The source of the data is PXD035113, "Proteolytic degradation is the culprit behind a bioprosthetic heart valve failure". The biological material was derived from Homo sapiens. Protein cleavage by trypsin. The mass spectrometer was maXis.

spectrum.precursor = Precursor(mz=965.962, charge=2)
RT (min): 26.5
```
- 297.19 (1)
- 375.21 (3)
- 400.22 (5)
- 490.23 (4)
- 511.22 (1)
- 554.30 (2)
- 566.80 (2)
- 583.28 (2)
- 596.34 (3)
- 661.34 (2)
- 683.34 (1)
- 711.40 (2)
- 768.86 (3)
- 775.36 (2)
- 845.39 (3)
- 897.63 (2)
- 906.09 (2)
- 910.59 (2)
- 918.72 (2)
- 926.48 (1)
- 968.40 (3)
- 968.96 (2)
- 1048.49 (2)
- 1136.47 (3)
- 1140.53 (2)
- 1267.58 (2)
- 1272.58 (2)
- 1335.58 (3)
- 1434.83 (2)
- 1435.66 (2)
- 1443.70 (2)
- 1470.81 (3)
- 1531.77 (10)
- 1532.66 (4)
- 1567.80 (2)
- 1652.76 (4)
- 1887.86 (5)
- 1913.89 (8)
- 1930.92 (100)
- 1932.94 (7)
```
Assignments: 490.23: y(4); 775.36: y(7); 1136.47: y(10); 1335.58: y(12); 845.39: y(16)^2; 400.22: b(4); 596.34: b(6); 926.48: b(9); 1930.92: precursor
Candidates:
- LQGTPVAQMTEDAVDAER - 0.85
- another sequence or form - 0.15
PTMs: none; Theoretical neutral mass: 1929.9102 Da; Intensity explained: 59%; Backbone bonds with an ion: 7 of 17; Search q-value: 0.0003; Protein's organism: Homo sapiens; Neutral mass: 1929.909 Da; Termini: one end was not made by the enzyme